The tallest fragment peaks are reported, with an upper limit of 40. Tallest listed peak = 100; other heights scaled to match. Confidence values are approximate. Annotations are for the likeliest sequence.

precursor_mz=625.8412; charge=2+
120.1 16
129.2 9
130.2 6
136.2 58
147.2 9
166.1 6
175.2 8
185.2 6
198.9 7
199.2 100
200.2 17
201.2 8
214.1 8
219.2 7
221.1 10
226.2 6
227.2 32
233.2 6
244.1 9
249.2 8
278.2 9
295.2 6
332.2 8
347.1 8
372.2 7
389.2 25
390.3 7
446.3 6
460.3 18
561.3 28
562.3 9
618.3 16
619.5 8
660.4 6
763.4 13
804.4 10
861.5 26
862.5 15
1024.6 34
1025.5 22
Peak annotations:
147.2,y1
332.2,y3
389.2,y4
460.3,y5
561.3,y6
660.4,y7
804.4,y9
861.5,y10
1024.6,y11
227.2,b2
390.3,b3
862.5,b9
129.2,y1-H2O
199.2,a2
136.2,imm(Y)
562.3,y6+i
1025.5,y11+i
Likeliest peptide: IIYGGSVTAGNAK
Posterior probability: 99%
Not ruled out: none in contention
Modified residues: none
Molecular formula: C55H91N15O18
Calculated mass: 1249.6667 Da
Precursor error: +1.0 ppm
Explained intensity: 67%
Cleavages seen: 9 of 12
Protein match: Triosephosphate isomerase (Tpi, A4ZXC4)
Position in protein: 205-217
Neutral mass: 1249.668 Da

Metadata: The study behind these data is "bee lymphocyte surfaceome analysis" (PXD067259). Organism(s): Apis mellifera. The sample: material: hemocytes; extract: cell-surface tryptic shaving peptides. Peptides were produced with trypsin as the protease. Acquired on Orbitrap Exploris 240 with HCD. Fragments were measured at unit resolution, so match them within 0.5 m/z.